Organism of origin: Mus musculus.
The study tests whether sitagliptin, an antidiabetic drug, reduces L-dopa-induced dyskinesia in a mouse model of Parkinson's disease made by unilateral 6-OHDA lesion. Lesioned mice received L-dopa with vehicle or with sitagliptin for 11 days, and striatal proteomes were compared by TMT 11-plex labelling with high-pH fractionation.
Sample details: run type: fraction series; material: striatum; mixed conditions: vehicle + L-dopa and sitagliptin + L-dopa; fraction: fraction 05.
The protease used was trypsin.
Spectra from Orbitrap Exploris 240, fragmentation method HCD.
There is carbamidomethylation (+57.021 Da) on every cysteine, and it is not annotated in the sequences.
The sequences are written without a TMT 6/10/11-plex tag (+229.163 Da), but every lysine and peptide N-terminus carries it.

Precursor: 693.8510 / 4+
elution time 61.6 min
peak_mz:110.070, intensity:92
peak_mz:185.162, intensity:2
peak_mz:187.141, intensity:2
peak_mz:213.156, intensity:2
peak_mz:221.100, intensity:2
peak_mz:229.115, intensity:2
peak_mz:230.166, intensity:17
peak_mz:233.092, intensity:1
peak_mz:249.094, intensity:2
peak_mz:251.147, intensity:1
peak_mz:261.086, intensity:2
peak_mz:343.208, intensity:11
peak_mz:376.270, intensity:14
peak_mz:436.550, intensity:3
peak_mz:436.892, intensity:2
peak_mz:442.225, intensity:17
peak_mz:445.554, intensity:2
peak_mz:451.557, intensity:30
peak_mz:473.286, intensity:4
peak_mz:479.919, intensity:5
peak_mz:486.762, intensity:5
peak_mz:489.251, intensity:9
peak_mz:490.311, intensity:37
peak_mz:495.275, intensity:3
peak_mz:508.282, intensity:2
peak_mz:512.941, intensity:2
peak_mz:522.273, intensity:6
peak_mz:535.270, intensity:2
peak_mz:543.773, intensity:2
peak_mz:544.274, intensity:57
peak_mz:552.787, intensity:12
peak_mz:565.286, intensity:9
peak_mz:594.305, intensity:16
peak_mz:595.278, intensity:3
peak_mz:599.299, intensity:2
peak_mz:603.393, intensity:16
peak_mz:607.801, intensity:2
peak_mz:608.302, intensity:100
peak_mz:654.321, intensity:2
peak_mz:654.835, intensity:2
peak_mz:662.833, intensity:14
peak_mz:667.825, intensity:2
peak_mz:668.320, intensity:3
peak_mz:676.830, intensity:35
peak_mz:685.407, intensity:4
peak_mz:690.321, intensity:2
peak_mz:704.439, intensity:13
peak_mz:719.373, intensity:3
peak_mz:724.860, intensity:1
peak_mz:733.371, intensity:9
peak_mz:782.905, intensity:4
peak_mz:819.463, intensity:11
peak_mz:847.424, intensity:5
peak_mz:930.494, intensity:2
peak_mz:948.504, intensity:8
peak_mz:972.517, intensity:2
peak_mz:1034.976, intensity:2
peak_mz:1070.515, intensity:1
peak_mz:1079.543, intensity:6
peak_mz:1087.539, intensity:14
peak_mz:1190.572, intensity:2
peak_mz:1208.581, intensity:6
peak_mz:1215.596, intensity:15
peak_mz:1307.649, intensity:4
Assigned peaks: 110.070: imm(H), 185.162: LV-CO internal, 213.156: LV internal, 229.115: LD internal, 230.166: tag ion, 233.092: EM-CO internal, 251.147: HL internal, 261.086: EM internal, 343.208: b4++, 376.270: y1, 451.557: b10+++, 473.286: y2-NH3, 486.762: b7++, 489.251: b11+++, 490.311: y2, 522.273: b12+++, 535.270: b8-H2O++, 544.274: b8++, 565.286: b13+++, 599.299: b9-H2O++, 603.393: y3, 608.302: b9++, 667.825: b10-H2O++, 668.320: b10-NH3++, 676.830: b10++, 685.407: b4, 690.321: b16+++, 704.439: y4, 724.860: b11-NH3++, 733.371: b11++, 782.905: b12++, 819.463: y5, 847.424: b13++, 930.494: y6-H2O, 948.504: y6, 972.517: b7, 1034.976: b16++, 1070.515: b8-NH3, 1079.543: y7, 1087.539: b8, 1190.572: y8-H2O, 1208.581: y8, 1215.596: b9, 1307.649: y9
Peptide: ARLDSAEDQHLVEMEDTLNK
Estimated confidence: 99%
Mods: only the fixed ones | Molecular formula: C111[13C]8H196N30[15N]2O41S | Precursor mass error: -15.0 ppm | Share of listed intensity explained: 86% | Organism: Mus musculus | Precursor neutral mass: 2771.375 Da | Stretches of unproven order: A1-D4, S5-E7